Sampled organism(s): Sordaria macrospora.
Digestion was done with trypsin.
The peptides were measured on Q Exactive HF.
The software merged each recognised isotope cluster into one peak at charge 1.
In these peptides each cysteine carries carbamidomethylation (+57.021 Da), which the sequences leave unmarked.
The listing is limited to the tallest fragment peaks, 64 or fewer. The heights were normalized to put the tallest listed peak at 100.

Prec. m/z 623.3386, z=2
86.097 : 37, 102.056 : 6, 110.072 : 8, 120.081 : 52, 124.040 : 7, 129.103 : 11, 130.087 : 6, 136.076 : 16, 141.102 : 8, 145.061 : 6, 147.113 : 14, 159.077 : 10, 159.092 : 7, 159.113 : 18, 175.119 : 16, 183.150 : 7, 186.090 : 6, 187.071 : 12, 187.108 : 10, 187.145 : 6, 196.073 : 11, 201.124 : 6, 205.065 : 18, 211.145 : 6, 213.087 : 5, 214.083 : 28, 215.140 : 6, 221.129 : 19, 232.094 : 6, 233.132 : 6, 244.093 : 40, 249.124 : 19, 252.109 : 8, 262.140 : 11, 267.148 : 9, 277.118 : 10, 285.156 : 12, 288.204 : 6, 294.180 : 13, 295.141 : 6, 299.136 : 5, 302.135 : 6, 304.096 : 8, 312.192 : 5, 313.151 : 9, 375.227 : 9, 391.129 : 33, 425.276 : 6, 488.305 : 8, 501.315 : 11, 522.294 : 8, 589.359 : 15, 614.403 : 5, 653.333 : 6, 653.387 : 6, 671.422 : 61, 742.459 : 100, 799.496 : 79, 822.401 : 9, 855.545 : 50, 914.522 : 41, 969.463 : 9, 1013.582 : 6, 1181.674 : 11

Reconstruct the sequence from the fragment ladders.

The precursor is at m/z 623.3386, its charge is 2+, and its neutral mass is 1244.663 Da.

y ions: C-terminus first, starting mass water plus a proton (19.018):
y1 175.119: +156.101 = R
y2 288.204: +113.085 = L/I
y4 501.315: +213.111 = possibly G + R, or N + V
y5 614.403: +113.088 = L/I
y6 671.422: +57.019 = G
y7 742.459: +71.037 = A
y8 855.545: +113.086 = L/I
Subtract the last y ion from the whole peptide (MH+): 390.12 = a gap, left open

b ladder, starting at 1.007 for a proton, read from the N-terminus:
b? 187.071: +186.064 = possibly W, or A + D, or E + G
b? 244.093: +57.022 = G
b? 391.129: +147.036 = M(+15.99)

These steps get as far as [gap 186.064]GM[Oxidation]LAGL[gap 213.111]LR, leaving the gaps open. L is written for L/I.

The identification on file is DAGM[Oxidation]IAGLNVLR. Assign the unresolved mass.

186.064 Da is DA, whose residues add up to 186.064.
213.111 Da is NV, whose residues add up to 213.111.
The peptide's calculated mass is 1244.655 Da.

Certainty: 90%
Ion assignments: 86.097 imm(L/I), 159.077 a2+, 175.119 y1+, 187.071 b2+, 244.093 b3+, 285.156 GLN internal, 288.204 y2+, 391.129 b4+, 501.315 y4+, 614.403 y5+, 671.422 y6+, 742.459 y7+, 855.545 y8+